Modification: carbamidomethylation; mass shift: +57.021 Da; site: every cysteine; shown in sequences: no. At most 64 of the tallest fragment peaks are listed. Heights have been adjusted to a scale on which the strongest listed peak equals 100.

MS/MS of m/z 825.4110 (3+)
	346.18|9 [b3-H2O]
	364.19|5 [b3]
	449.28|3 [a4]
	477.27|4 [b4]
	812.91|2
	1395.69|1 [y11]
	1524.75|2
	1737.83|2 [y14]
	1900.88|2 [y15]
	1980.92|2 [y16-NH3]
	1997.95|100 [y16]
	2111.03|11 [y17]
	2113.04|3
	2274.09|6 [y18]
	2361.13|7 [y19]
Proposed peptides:
1) ISYIPYDVQDDVECLHVRPR (probable, 90%)
PTMs: only the fixed ones; Monoisotopic mass: 2473.2060 Da; Precursor mass error: +2.1 ppm; Bond coverage: 7 of 19; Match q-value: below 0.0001; Neutral mass: 2473.211 Da; Residues the ladder does not order: D7-Q9, D10-R20

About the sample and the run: Enzyme: trypsin. Spectra from timsTOF Pro.